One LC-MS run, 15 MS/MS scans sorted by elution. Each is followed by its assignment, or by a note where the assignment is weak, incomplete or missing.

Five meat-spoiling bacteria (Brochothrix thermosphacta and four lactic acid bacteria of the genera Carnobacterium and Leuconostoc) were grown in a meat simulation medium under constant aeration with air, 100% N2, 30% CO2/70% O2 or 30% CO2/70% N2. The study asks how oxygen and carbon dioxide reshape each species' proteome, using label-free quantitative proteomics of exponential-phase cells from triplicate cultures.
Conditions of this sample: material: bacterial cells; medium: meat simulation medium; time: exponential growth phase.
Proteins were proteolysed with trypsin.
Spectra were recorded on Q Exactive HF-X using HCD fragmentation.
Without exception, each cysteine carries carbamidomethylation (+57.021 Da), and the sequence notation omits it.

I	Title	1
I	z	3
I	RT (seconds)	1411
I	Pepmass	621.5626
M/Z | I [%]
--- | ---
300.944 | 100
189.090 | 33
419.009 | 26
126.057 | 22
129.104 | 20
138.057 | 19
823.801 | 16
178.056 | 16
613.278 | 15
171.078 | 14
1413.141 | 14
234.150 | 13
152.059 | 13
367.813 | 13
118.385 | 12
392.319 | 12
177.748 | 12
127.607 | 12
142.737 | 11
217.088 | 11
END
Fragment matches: -
Call: no confident match
Measured neutral mass: 1861.666 Da

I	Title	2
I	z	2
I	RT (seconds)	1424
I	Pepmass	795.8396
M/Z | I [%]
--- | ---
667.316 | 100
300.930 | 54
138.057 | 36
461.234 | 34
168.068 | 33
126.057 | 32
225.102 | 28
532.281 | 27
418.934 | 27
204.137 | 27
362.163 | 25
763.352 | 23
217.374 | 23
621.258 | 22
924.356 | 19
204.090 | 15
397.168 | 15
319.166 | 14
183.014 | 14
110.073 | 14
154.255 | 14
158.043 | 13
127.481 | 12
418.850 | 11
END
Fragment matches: -
Call: unidentified
Measured neutral mass: 1589.665 Da

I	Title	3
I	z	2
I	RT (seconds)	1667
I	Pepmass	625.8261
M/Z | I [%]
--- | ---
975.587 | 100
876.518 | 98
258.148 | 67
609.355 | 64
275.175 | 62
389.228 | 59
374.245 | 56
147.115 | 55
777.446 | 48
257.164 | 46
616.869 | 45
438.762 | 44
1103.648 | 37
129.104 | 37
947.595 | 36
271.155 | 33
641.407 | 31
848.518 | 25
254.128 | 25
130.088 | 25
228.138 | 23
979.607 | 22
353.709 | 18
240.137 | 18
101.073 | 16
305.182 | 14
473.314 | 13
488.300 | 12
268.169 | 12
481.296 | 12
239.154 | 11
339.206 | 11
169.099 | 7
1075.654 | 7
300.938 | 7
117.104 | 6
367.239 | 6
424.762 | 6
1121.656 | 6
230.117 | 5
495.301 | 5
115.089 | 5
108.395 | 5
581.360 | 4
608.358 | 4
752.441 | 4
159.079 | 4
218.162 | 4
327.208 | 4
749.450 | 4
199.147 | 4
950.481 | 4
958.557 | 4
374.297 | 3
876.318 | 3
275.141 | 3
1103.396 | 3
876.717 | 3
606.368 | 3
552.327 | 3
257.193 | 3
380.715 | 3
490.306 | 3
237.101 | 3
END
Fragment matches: -
Call: none found
Measured neutral mass: 1249.638 Da

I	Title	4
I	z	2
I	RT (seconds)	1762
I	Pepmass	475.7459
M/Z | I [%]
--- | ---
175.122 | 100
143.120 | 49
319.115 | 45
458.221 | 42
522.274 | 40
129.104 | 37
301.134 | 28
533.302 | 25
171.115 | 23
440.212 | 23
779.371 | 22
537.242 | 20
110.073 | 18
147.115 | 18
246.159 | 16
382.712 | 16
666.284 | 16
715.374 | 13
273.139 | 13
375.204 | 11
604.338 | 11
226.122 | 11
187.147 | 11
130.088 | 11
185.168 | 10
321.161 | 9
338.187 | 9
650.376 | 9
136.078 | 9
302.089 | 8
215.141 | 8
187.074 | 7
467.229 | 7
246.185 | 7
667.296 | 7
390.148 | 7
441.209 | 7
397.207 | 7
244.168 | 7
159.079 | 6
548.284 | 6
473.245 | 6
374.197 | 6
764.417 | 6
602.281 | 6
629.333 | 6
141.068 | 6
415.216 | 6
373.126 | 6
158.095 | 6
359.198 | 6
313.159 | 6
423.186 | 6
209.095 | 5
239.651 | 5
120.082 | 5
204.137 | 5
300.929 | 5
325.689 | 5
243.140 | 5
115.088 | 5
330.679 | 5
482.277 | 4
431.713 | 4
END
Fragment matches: -
Call: none found
Measured neutral mass: 949.477 Da

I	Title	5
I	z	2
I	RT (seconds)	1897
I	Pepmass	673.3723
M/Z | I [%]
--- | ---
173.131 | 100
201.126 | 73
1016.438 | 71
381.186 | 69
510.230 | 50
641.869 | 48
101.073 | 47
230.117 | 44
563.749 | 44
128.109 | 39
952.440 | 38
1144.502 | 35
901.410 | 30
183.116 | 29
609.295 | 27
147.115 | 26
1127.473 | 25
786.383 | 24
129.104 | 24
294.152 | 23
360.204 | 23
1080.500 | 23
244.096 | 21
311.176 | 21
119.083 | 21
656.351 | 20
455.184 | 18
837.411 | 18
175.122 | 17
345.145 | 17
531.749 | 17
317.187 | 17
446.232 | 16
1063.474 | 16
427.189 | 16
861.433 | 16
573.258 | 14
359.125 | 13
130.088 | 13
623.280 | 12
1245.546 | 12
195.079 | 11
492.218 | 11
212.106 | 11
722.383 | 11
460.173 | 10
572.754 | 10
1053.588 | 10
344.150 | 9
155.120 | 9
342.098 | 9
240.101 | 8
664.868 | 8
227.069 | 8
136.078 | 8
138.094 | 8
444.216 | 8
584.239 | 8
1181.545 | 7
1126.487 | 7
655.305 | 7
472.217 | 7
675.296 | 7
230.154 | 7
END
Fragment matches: 147.115 is y1 +K, 861.433 is b7, 130.088 is y1-NH3, 136.078 is Imm-Y
Call: RELYQGNPQLK
Assignment confidence: outside chance, 25%
Measured neutral mass: 1344.730 Da

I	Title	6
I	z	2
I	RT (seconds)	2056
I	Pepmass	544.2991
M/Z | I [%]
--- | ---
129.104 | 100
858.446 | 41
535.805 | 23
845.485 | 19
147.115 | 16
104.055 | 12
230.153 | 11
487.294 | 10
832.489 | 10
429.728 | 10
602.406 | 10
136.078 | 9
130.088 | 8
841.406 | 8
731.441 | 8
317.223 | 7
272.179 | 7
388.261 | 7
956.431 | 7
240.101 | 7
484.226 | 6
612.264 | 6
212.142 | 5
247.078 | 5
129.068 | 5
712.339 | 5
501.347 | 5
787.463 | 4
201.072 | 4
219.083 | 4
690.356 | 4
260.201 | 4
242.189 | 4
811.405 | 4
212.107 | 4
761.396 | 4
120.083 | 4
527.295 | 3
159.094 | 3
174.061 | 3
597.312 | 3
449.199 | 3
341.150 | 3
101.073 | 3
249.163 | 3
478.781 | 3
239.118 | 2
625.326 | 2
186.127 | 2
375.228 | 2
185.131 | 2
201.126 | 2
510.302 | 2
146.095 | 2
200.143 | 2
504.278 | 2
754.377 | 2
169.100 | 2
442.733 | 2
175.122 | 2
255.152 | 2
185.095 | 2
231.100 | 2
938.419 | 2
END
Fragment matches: 147.115 is y1 +K, 375.228 is y3 +LD, 504.278 is y4 +E, 690.356 is y5 +W, 761.396 is y6 +A, 858.446 is y7 +P, 429.728 is y7²⁺, 230.153 is b2 +TK, 129.104 is y1-H2O, 130.088 is y1-NH3, 212.142 is b2-H2O, 484.226 is internal PAWE, 597.312 is internal PAWEL, 712.339 is internal PAWELD, 159.094 is Imm-W
Call: TKPAWELDK
Assignment confidence: probable, 85%
Measured neutral mass: 1086.584 Da
Residues the ladder does not order: T1-K2, L7-D8
Likely co-fragmented peptide: MDSEDSYLK (2+, m/z 544.24): 247.078 is b2, 260.201 is y2, 510.302 is y4, 625.326 is y5, 754.377 is y6, 841.406 is y7, 956.431 is y8

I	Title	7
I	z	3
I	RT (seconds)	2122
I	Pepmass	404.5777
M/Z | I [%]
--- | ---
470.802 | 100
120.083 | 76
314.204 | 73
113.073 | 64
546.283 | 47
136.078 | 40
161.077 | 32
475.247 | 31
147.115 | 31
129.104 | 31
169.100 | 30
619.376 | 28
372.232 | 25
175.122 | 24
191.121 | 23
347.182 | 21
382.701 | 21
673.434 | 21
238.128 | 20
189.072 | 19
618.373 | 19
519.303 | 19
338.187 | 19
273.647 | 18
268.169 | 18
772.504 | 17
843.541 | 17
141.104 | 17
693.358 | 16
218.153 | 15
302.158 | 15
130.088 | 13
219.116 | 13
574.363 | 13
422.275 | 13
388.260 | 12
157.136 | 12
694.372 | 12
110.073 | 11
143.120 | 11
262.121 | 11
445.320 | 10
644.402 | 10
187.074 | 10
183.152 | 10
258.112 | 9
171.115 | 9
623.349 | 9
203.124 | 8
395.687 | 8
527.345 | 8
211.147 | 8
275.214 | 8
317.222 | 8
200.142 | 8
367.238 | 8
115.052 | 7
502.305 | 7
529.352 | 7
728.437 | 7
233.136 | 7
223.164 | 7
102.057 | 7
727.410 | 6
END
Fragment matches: 147.115 is y1 +K, 728.437 is y6, 171.115 is b2 +IG, 130.088 is y1-NH3, 143.120 is a2
Call: IGEAILKDPQK
Assignment confidence: outside chance, 30%
Measured neutral mass: 1210.711 Da

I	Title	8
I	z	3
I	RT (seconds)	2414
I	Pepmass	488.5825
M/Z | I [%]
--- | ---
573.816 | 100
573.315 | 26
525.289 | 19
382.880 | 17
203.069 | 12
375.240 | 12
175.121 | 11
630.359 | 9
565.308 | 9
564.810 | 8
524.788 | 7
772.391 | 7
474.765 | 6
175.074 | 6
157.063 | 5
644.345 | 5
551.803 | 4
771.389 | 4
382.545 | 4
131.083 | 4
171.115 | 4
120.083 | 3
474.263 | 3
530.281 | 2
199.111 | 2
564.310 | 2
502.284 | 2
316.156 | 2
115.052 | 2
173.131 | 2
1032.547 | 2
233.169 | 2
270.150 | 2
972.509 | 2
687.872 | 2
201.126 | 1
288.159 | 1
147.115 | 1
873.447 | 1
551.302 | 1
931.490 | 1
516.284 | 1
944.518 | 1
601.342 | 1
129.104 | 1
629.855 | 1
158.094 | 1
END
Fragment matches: -
Call: unidentified
Measured neutral mass: 1462.726 Da

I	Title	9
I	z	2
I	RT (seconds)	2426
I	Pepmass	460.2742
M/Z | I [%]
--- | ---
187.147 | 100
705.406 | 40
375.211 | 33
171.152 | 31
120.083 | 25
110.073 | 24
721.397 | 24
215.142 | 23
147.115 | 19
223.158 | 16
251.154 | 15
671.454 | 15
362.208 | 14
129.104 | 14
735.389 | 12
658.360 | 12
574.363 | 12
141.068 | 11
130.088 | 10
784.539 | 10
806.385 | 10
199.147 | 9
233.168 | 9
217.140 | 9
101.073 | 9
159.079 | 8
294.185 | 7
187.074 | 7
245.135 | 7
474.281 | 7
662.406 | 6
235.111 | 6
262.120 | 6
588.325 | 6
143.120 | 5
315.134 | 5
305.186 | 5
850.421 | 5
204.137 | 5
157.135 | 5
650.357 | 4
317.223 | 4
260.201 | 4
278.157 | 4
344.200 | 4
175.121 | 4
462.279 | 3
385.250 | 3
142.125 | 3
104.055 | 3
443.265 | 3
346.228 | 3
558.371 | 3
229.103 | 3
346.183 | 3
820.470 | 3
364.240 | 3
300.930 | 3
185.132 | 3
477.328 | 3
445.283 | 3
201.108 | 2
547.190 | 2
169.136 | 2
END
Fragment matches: 147.115 is y1 +K, 204.137 is y2 +G, 305.186 is y3 +T, 362.208 is y4 +G, 574.363 is y6 +IV, 705.406 is y7 +M, 215.142 is b2 +TI, 346.183 is b3 +M, 129.104 is y1-H2O, 130.088 is y1-NH3, 443.265 is y5-H2O, 344.200 is y7-H2O²⁺, 187.147 is a2, 104.055 is Imm-M
Call: TIMIVGTGK
Assignment confidence: probable, 90%
Measured neutral mass: 918.534 Da
Residues the ladder does not order: T1-I2, I4-V5
Likely co-fragmented peptide: ADFNVPMK (2+, m/z 461.23): 187.074 is b2, 278.157 is y2, 375.211 is y3, 474.281 is y4, 588.325 is y5, 850.421 is y7

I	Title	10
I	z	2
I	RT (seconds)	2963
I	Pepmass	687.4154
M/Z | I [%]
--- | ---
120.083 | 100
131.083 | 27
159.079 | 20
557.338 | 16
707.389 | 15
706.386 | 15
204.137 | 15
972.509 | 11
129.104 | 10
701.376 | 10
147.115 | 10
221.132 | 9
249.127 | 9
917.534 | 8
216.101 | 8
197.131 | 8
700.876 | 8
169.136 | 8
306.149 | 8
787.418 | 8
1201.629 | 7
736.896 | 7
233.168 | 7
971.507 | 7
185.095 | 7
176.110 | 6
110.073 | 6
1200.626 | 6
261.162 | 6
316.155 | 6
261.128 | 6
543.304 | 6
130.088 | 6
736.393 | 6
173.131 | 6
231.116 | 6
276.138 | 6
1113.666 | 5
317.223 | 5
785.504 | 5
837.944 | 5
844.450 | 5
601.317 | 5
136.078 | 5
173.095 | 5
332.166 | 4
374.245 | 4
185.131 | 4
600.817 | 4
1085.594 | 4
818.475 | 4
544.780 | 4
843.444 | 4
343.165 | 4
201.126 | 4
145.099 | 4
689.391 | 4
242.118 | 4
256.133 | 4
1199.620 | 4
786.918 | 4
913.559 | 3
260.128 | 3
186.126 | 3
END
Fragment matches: -
Call: no peptide assigned
Measured neutral mass: 1372.816 Da

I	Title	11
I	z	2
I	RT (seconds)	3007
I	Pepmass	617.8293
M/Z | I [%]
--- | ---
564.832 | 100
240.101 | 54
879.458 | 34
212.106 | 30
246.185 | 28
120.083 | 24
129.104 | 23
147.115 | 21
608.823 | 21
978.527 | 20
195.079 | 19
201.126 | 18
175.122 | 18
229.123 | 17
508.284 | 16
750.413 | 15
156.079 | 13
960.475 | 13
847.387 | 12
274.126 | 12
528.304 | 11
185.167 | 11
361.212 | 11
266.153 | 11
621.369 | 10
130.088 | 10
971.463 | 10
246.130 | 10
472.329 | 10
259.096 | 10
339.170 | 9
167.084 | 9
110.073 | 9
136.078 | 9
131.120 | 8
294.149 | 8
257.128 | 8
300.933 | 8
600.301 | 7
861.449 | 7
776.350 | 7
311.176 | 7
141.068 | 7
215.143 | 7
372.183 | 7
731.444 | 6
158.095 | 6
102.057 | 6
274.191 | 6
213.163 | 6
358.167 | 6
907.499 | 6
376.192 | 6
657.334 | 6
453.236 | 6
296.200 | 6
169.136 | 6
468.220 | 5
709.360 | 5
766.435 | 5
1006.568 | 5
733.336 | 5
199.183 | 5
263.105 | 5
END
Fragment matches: -
Call: no peptide assigned
Measured neutral mass: 1233.644 Da

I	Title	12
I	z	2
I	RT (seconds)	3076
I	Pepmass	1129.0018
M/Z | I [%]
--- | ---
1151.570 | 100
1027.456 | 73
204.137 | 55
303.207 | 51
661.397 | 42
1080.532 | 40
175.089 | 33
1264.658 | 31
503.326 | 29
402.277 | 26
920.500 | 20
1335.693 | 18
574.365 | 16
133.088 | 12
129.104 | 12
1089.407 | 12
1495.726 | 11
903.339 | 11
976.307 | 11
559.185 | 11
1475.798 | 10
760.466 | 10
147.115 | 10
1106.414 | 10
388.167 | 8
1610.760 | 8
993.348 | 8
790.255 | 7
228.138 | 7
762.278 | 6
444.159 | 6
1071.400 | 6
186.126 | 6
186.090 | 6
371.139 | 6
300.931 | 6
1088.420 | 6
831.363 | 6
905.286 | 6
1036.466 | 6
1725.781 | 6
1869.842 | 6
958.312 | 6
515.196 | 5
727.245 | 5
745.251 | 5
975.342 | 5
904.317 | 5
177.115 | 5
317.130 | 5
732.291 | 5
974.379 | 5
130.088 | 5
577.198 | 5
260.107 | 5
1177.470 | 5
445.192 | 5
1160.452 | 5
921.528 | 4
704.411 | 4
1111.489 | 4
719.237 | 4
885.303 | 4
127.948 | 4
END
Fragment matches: -
Call: no peptide assigned
Measured neutral mass: 2255.989 Da

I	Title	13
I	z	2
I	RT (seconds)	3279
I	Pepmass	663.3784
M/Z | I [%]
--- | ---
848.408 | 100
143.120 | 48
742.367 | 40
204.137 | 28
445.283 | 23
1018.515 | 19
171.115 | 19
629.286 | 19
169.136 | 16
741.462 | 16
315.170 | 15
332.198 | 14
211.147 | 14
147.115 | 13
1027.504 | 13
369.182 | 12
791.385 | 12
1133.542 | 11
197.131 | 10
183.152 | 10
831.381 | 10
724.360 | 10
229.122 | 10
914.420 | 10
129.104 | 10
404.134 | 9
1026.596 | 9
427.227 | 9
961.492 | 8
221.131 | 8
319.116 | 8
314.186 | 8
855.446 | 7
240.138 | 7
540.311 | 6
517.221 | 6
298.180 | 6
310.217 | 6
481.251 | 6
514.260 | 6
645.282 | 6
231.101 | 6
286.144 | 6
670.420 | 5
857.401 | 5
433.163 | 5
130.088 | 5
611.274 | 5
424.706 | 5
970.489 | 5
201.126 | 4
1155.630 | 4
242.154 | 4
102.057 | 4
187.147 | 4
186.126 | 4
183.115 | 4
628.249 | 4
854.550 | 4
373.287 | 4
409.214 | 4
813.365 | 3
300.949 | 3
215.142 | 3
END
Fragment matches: -
Call: unknown
Measured neutral mass: 1324.742 Da

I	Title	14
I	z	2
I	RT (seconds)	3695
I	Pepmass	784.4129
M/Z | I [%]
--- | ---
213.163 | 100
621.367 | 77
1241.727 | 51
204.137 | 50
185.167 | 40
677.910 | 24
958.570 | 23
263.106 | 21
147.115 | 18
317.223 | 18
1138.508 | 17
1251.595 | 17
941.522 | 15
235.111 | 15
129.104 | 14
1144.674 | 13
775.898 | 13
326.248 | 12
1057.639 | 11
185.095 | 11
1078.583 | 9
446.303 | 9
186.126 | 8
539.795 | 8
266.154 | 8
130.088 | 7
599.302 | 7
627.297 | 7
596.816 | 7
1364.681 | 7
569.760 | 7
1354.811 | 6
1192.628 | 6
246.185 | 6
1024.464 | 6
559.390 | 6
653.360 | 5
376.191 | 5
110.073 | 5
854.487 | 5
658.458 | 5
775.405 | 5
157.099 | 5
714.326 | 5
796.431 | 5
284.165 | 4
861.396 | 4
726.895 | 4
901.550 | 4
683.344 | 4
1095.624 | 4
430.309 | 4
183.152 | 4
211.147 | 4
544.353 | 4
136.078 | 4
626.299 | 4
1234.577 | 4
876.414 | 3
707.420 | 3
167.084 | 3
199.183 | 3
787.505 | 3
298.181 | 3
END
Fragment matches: -
Call: unidentified
Measured neutral mass: 1566.811 Da

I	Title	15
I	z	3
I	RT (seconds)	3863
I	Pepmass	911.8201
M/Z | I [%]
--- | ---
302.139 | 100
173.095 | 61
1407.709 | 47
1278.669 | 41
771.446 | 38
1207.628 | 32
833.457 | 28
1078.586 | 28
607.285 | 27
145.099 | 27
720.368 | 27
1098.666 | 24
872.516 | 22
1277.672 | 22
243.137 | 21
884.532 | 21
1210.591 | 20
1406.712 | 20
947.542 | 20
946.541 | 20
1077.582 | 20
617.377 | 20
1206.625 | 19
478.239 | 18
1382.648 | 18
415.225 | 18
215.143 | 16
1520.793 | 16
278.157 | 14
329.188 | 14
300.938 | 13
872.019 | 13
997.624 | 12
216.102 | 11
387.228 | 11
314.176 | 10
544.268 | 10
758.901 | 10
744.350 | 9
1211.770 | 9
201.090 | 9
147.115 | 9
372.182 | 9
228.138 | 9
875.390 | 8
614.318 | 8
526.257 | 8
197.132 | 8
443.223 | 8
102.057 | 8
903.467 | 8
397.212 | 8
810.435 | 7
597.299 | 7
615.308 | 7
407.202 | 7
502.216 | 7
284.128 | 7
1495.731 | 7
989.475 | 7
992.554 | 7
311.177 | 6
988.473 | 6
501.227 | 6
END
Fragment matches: -
Call: no peptide assigned
Measured neutral mass: 2732.438 Da